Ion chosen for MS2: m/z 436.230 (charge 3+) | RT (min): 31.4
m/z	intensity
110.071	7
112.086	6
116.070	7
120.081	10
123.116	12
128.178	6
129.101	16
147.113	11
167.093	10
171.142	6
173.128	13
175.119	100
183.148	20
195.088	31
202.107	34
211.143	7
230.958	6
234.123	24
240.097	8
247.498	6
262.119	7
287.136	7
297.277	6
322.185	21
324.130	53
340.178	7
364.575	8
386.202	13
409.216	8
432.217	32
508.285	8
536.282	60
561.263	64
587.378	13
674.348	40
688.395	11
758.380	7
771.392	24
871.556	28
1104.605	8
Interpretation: GHELVPLEQER
Confidence: confident
Lower-ranked matches: none in contention
Modified residues: none | Share of listed intensity explained: 63% | Bond coverage: 7 of 10 | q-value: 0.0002 | Protein match: E3 ubiquitin-protein ligase TRIM47 (TRIM47, Q96LD4) | Location: 211-221 | Taxon: Homo sapiens
Peaks accounted for:
110.071 imm. H
112.086 imm. R-NH3
167.093 a2
175.119 y1
183.148 int PL-CO
195.088 b2
211.143 int PL
287.136 y2-NH3
324.130 b3
386.202 y6++
432.217 y3
508.285 a5
536.282 b5
561.263 y4
674.348 y5
771.392 y6

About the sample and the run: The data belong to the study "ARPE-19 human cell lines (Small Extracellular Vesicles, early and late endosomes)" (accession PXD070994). Sample species: Homo sapiens. Recorded for this sample: strain: ARPE-19; material: small extracellular vesicles. Digest: trypsin. The spectra were recorded on Q Exactive HF.